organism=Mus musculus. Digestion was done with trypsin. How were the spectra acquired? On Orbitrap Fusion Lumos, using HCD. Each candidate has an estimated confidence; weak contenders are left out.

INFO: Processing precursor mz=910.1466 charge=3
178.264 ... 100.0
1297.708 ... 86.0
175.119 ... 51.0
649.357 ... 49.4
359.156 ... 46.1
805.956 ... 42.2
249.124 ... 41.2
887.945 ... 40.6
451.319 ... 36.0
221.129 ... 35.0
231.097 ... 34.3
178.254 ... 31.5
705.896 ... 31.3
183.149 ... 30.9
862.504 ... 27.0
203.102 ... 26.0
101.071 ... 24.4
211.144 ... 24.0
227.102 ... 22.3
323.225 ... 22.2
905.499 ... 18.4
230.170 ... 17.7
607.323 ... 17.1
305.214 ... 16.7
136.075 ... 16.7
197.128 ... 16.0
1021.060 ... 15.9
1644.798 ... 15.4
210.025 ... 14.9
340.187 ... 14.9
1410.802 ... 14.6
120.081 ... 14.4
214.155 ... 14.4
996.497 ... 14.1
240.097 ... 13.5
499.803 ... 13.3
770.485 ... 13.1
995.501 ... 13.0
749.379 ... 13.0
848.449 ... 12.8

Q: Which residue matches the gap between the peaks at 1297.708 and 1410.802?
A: Delta = 113.094; match: leucine or isoleucine (L/I) (residue mass 113.084).

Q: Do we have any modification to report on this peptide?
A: Yes, it carries a TMTpro tag on K21.

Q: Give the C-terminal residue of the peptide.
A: Lysine (K)

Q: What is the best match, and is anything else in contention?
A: TEQLTDSTEISLLPSDIDRYK(tmtpro) [very high]

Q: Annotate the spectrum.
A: y8 = 1297.708; y8 2+ = 649.357; b3 = 359.156; y11 2+ = 805.956; y1 = 451.319; b2 = 231.097; y9 2+ = 705.896; int(LP-CO) = 183.149; y12 2+ = 862.504; a2 = 203.102; immonium Q = 101.071; int(LP) = 211.144; cleaved tag = 305.214; immonium Y = 136.075; y15 2+ = 1021.060; y9 = 1410.802; y5 2+ = 499.803; y3 = 770.485

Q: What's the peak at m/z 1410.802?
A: The signal at m/z 1410.802 corresponds to y9, namely the last 9 residues (LPSDIDRYK), charge 1+.

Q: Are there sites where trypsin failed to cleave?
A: 1 missed, following R19.

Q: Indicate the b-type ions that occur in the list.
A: b2 and b3.

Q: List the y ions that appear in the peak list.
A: y1, y3, y5, y8, y9, y11, y12 and y15.